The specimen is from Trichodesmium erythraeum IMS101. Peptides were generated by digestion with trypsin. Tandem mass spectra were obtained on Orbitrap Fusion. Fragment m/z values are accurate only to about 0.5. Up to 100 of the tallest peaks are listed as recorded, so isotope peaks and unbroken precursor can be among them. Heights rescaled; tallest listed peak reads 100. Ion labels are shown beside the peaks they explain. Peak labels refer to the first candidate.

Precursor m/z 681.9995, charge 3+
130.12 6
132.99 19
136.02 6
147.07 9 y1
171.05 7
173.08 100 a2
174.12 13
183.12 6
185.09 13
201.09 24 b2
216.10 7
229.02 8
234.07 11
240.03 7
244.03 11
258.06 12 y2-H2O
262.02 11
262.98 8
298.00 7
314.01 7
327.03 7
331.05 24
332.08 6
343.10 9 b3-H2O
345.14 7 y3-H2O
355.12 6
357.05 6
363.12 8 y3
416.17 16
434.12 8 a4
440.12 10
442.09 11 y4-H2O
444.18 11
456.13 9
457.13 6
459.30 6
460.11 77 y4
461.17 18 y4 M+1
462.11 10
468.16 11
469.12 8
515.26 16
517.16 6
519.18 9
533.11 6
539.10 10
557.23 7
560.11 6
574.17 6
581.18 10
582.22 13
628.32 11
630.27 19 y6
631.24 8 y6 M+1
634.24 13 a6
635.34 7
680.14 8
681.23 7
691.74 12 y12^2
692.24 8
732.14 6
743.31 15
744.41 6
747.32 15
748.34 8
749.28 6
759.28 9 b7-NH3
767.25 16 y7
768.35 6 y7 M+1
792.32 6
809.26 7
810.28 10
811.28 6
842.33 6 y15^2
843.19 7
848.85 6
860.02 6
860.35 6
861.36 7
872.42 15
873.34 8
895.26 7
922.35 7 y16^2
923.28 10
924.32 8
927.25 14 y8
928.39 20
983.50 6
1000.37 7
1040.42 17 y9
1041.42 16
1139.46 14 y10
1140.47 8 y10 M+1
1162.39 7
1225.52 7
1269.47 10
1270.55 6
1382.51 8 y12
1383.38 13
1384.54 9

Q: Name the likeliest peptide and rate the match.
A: SIC(cam)TSINEVIC(cam)HGIPSEK
Match confidence: 99%

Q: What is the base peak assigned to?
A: Ion a2 is the peak at m/z 173.08: the first 2 residues (SI), charge 1+, minus CO.